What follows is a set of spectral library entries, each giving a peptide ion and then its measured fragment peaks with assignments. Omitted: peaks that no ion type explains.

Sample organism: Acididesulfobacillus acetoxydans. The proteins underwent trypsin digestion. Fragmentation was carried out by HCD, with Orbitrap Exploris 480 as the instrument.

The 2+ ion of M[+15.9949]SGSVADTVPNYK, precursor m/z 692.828
104.05(3) = imm. M;
129.10(17) = y1-H2O;
130.09(4) = y1-NH3;
136.08(6) = imm. Y;
147.11(9) = y1;
207.08(10) = a2;
212.10(7) = int(PN);
235.08(32) = b2;
292.10(7) = b3;
310.18(10) = y2;
361.12(12) = b4-H2O;
375.17(11) = int(PNY);
379.13(7) = b4;
424.21(4) = y3;
460.18(10) = b5-H2O;
504.24(8) = y4-NH3;
521.28(100) = y4;
620.34(8) = y5;
721.38(10) = y6;
836.41(19) = y7;
907.46(35) = y8;
1006.51(14) = y9;
1150.56(13) = y11;
1237.59(5) = y12
Assignment confidence: secure

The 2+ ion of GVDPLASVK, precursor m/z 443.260
129.10(100) = a2;
130.09(11) = y1-NH3;
147.11(21) = y1;
157.10(30) = b2;
215.10(3) = int(VD);
246.18(3) = y2;
272.13(6) = b3;
282.18(4) = int(PLA);
307.70(16) = y6(2+);
326.17(4) = int(DPL);
333.22(7) = y3;
365.21(4) = y7(2+);
369.22(4) = int(PLAS);
397.21(5) = int(DPLA);
404.26(13) = y4;
434.74(3) = precursor-NH3(2+);
517.34(12) = y5;
614.39(54) = y6;
711.41(4) = y7-H2O;
729.42(40) = y7
Assignment confidence: secure

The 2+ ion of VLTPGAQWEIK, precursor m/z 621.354
102.06(4) = imm. E;
129.10(31) = y1-H2O;
130.09(6) = y1-NH3;
147.11(16) = y1;
171.11(9) = int(TP-CO);
185.17(62) = a2;
199.11(5) = int(TP);
213.16(74) = b2;
215.14(9) = int(LT);
226.12(4) = int(PGA);
260.20(15) = y2;
314.21(18) = b3;
354.18(9) = int(PGAQ);
464.75(85) = y8(2+);
506.27(12) = y9-H2O(2+);
515.28(23) = y9(2+);
540.26(6) = int(PGAQW);
562.81(7) = y10-H2O(2+);
575.32(9) = y4;
612.35(9) = precursor-H2O(2+);
669.30(21) = int(PGAQWE);
703.38(8) = y5;
774.42(7) = y6;
831.44(31) = y7;
928.49(100) = y8;
1029.54(32) = y9
Assignment confidence: secure

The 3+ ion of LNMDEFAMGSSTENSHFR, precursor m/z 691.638
104.05(28) = imm. M;
110.07(12) = imm. H;
120.08(23) = imm. F;
175.12(30) = y1;
200.14(18) = a2;
211.11(25) = b2-NH3;
228.14(85) = b2;
245.08(17) = int(DE);
247.08(14) = int(MD);
322.19(15) = y2;
376.12(16) = int(MDE);
457.18(11) = b4-NH3;
459.25(11) = y3;
463.19(12) = int(DEFA);
546.28(13) = y4;
561.26(27) = y10(2+);
626.77(36) = y11(2+);
660.33(27) = y5;
662.29(28) = y12(2+);
735.83(22) = y13(2+);
789.37(29) = y6;
857.87(12) = y15(2+);
890.42(31) = y7;
977.45(42) = y8;
1064.48(30) = y9;
1121.51(100) = y10;
1252.55(53) = y11;
1323.58(31) = y12
Assignment confidence: secure

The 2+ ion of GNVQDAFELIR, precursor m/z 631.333
101.07(10) = imm. Q;
102.06(8) = imm. E;
120.08(53) = imm. F;
155.05(10) = b2-NH3;
172.07(70) = b2;
175.12(36) = y1;
254.12(10) = b3-NH3;
271.14(17) = b3;
288.20(43) = y2;
401.29(11) = y3;
487.26(13) = y8-H2O(2+);
530.33(17) = y4;
677.41(36) = y5;
748.44(45) = y6;
863.47(100) = y7;
974.51(25) = y8-NH3;
991.53(66) = y8;
1090.59(21) = y9
Assignment confidence: secure